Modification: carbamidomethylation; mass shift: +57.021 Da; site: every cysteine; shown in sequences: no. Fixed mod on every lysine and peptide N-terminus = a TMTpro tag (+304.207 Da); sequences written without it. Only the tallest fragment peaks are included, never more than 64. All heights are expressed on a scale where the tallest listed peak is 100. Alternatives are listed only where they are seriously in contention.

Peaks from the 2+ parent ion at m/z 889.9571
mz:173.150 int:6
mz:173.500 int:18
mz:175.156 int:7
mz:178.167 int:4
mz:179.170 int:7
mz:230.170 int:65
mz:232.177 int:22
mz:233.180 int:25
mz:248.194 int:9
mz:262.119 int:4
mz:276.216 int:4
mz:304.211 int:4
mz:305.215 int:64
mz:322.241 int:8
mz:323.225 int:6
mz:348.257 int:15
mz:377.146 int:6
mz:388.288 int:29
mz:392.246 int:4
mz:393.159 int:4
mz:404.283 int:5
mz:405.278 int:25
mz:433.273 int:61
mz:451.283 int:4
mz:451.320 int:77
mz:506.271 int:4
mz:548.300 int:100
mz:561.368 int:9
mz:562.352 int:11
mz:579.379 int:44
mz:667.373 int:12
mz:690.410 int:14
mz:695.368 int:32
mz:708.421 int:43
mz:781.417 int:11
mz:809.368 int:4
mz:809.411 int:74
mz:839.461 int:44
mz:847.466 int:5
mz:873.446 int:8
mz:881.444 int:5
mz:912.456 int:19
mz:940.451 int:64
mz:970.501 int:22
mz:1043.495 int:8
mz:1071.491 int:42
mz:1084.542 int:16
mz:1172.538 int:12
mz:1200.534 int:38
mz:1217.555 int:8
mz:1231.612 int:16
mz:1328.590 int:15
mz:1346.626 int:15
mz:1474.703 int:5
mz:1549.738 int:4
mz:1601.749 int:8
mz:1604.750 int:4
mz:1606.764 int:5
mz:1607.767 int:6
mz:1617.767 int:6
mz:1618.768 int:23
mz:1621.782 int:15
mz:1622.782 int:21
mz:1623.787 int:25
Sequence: QDFNMMEQK
Certainty: very strong
Modified residues: only the fixed ones
Formula: C64[13C]14H125N15[15N]4O23S2
Theoretical neutral mass: 1777.8988 Da
Error: +0.5 ppm
Bond coverage: 8 of 8
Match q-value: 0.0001
Protein's organism: Rattus norvegicus
Observed mass: 1777.900 Da
Interpreted peaks: FN internal at 262.12, cleaved tag at 305.22, DFN internal at 377.15, FNM internal at 393.16, a1 at 405.28, b1 at 433.27, y1 at 451.32, b2 at 548.30, y2-H2O at 561.37, y2-NH3 at 562.35, y2 at 579.38, a3 at 667.37, y3-H2O at 690.41, b3 at 695.37, y3 at 708.42, a4 at 781.42, b4 at 809.41, y4 at 839.46, precursor-NH3²⁺ at 881.44, a5 at 912.46, b5 at 940.45, y5 at 970.50, a6 at 1043.50, b6 at 1071.49, y6 at 1084.54, a7 at 1172.54, b7 at 1200.53, y7 at 1231.61, b8 at 1328.59

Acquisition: Species sampled: Rattus norvegicus. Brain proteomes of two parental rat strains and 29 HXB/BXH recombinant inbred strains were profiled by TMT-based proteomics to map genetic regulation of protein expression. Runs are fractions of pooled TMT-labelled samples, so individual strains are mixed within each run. Conditions of this sample: material: whole brain. Proteins were cut into peptides with trypsin. The peptide ions were fragmented by HCD; the mass spectrometer was Orbitrap Fusion.